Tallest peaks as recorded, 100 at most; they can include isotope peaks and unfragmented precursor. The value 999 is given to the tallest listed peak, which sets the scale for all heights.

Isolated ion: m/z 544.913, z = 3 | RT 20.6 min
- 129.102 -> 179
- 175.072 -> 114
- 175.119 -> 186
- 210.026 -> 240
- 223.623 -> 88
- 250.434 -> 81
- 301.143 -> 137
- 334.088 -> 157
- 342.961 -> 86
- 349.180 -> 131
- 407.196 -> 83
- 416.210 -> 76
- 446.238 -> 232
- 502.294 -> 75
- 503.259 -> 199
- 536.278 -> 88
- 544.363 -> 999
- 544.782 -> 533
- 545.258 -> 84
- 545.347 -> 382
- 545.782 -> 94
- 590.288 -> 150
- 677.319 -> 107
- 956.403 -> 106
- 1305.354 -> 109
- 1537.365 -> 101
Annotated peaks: 175.119 is y1 +R | 349.180 is y3 +SS | 446.238 is y4 +P | 223.623 is y4^2 | 503.259 is y5 +G | 590.288 is y6 +S | 677.319 is y7 +S | 956.403 is b10 | 175.072 is a2
Ranked matches: {"DSSVHSQAGSSSGPSSR": "very likely"}
Chemical formula: C62H101N23O29
Explained intensity: 27%
Backbone bonds with an ion: 6 of 16
Observed mass: 1631.717 Da
Order taken from the database: D1-S10

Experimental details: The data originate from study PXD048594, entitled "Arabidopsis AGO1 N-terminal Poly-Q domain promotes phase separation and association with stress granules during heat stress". The biological source of the sample is Arabidopsis thaliana. Sample conditions: material: seedlings, GFP immunoprecipitate. The proteins underwent trypsin digestion. Recorded on Q Exactive Plus.